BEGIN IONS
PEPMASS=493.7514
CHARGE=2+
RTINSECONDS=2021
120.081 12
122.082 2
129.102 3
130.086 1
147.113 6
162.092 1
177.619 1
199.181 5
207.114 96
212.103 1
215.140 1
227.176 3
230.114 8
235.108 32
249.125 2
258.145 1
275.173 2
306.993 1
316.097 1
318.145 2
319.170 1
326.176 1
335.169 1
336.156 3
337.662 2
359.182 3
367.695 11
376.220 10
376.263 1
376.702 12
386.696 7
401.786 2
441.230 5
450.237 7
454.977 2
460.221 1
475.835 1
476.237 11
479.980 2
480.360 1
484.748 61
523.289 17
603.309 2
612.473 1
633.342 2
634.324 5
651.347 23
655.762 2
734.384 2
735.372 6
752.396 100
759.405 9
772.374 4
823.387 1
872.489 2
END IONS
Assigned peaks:
147.113: y1 +K
275.173: y2 +Q
376.220: y3 +T
523.289: y4 +F
651.347: y5 +Q
326.176: y5++
752.396: y6 +T
376.702: y6++
450.237: y7++ +F
235.108: b2 +SF
336.156: b3 +T
129.102: y1-H2O
130.086: y1-NH3
258.145: y2-NH3
633.342: y5-H2O
634.324: y5-NH3
734.384: y6-H2O
735.372: y6-NH3
367.695: y6-H2O++
441.230: y7-H2O++
318.145: b3-H2O
207.114: a2
484.748: precursor-H2O++
212.103: int(TQ-H2O)
230.114: int(TQ)
249.125: int(FT)
120.081: imm F
Rank 1: SFTQFTQK
Posterior probability: 99%
Calculated monoisotopic mass: 985.4869 Da; Error: +1.4 ppm; Explained intensity: 85%; Bond coverage: 7 of 7; Source protein: Protein Hikeshi (HIKESHI, Q53FT3); Organism: Homo sapiens; Residues the ladder does not order: none

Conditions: Sampled organism(s): Homo sapiens. Fragmentation mode: HCD.